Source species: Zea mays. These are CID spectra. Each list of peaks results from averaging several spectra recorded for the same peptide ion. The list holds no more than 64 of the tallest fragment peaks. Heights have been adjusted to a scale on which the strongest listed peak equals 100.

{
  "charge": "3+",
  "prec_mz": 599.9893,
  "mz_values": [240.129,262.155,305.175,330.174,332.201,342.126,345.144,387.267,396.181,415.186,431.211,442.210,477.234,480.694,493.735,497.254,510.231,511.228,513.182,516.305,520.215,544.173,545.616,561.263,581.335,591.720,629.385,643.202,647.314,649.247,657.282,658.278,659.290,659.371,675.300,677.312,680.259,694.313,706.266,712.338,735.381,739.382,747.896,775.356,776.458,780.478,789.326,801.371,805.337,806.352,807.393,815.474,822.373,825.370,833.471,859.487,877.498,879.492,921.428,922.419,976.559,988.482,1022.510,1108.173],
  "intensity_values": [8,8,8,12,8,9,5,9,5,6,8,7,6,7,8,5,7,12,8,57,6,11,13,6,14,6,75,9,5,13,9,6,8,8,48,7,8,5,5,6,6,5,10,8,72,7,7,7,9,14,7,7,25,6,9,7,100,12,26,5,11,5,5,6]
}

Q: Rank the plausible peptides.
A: EGVQNFFVTFIEVLR - 99%

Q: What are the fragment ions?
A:
877.498 → y_7
629.385 → y_5
776.458 → y_6
516.305 → y_4
675.300 → b_6
921.428 → b_8
822.373 → b_7
976.559 → y_8
747.896 → y_12-H2O^2
387.267 → y_3
805.337 → b_7-NH3
657.282 → b_6-H2O
859.487 → y_7-H2O
510.231 → b_5-H2O
658.278 → b_6-NH3
647.314 → a_6
396.181 → b_4-H2O
922.419 → b_8 M+1

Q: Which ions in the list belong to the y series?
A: y3, y4, y5, y6, y7 and y8.

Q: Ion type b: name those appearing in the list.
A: b6, b7 and b8.

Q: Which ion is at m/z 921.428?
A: m/z 921.428 is identified as b_8, representing the first 8 residues (EGVQNFFV), charge 1+.